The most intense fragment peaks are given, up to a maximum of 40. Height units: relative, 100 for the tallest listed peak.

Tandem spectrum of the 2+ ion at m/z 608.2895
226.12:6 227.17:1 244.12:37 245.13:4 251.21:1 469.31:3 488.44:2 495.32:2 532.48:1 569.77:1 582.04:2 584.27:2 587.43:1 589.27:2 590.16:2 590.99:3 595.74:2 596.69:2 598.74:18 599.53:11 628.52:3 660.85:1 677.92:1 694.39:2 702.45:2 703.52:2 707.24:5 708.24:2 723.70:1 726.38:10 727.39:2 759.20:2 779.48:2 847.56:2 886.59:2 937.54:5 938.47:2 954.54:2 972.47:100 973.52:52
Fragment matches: y2 244.12 | y8²⁺ 469.31 | y4 488.44 | y6 779.48 | y8 937.54 | y8+i 938.47 | b8 972.47 | b8+i 973.52
Candidate: FMSAYKEDPK
ID confidence: high, 90%
Molecular formula: C55H82N12O17S
Mass error: +0.2 ppm
Precursor neutral mass: 1214.564 Da

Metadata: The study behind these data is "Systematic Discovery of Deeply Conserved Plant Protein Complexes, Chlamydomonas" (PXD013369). The origin of the sample is Chlamydomonas reinhardtii. Digested with trypsin. MS2 resolution: low (0.5 m/z tolerance).